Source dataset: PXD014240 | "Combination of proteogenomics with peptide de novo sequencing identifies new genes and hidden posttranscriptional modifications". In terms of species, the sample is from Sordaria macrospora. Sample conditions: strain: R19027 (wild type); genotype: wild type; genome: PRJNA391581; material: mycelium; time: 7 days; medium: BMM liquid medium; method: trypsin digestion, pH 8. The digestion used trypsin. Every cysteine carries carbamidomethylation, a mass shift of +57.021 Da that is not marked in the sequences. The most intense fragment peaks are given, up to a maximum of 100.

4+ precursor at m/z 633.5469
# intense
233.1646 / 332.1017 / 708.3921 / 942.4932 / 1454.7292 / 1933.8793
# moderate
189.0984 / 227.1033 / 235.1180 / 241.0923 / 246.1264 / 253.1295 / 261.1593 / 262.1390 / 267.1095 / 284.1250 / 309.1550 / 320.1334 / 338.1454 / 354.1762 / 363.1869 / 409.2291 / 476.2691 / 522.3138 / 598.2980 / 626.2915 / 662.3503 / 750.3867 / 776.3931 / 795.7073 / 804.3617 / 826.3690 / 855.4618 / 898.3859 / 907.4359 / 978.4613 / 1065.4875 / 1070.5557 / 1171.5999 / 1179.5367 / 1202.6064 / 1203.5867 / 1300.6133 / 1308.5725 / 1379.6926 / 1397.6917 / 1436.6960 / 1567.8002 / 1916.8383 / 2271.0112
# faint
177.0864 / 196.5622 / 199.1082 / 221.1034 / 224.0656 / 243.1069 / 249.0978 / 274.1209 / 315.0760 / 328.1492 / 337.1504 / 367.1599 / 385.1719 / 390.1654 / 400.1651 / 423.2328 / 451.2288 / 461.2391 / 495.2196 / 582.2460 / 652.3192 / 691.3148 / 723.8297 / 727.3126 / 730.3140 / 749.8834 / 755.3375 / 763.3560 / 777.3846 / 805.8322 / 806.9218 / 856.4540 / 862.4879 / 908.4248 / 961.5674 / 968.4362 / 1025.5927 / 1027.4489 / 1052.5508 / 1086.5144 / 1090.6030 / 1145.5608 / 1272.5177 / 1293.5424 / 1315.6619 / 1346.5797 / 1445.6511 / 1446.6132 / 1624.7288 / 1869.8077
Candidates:
1) FLAEHPEYVHENSAMNWLTDK, 99%
PTMs: none; Chemical formula: C114H163N29O35S; Monoisotopic mass: 2530.1587 Da; Precursor mass error: -0.1 ppm; Cleavages seen: 15 of 20; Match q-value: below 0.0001; Protein match: Uncharacterized protein (SMACR_08364, A0A8S8ZQN4); Position in protein: 248-268; Measured neutral mass: 2530.158 Da; Residues whose order the peaks leave open: F1-L2, A3-E4, P6-V9
Ions assigned:
| m/z | ion |
|---|---|
| 233.1646 | a2 |
| 261.1593 | b2 |
| 262.1390 | y2 |
| 320.1334 | int AEH-H2O |
| 338.1454 | int AEH |
| 363.1869 | y3 |
| 390.1654 | int PEY |
| 451.2288 | int LAEH |
| 461.2391 | b4 |
| 476.2691 | y4 |
| 598.2980 | b5 |
| 626.2915 | int PEYVH |
| 662.3503 | y5 |
| 755.3375 | int PEYVHE |
| 776.3931 | y6 |
| 795.7073 | b20+++ |
| 804.3617 | b14-NH3++ |
| 907.4359 | y7 |
| 978.4613 | y8 |
| 1027.4489 | y17-NH3++ |
| 1065.4875 | y9 |
| 1086.5144 | b9 |
| 1179.5367 | y10 |
| 1308.5725 | y11 |
| 1445.6511 | y12 |
| 1624.7288 | b14 |
| 1869.8077 | b16 |
| 1916.8383 | y16-NH3 |
| 1933.8793 | y16 |
| 2271.0112 | y19 |